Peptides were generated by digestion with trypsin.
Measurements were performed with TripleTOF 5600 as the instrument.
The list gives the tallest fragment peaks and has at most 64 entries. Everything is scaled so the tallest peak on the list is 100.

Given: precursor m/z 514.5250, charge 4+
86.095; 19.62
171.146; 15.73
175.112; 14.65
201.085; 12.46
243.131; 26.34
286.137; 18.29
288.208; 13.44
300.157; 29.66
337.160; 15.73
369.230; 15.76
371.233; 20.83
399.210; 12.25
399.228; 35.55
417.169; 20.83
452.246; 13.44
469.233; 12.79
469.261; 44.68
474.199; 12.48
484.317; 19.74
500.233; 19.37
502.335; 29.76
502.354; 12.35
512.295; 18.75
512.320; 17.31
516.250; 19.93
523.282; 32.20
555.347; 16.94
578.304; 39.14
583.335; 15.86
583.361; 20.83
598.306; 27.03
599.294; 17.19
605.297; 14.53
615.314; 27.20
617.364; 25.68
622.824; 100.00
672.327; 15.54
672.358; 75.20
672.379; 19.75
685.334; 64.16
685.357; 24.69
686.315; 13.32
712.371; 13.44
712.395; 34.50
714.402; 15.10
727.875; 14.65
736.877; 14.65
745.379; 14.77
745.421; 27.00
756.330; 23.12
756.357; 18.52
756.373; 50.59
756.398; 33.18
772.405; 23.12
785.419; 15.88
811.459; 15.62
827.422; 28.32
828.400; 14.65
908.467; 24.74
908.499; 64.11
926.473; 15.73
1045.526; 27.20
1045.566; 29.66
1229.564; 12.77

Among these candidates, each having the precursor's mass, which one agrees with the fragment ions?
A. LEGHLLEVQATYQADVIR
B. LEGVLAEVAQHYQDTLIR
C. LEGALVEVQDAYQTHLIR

B: LEGVLAEVAQHYQDTLIR. b and y ions matched in the spectrum: 3 for A, 17 for B and 9 for C.

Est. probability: 0.99
Marked peaks:
ion	m/z
immonium L/I	86.095
b2	243.131
y2	288.208
b3	300.157
int. AQH	337.160
a4	371.233
b4	399.228
y4-H2O	484.317
y4	502.335
y8^2	523.282
y9-H2O^2	578.304
b6	583.335
y5	617.364
y10^2	622.824
y11^2	672.358
b7	712.395
y12-H2O^2	727.875
y12^2	736.877
y6	745.421
y13^2	772.405
b8	811.459
y7	908.499
y8	1045.526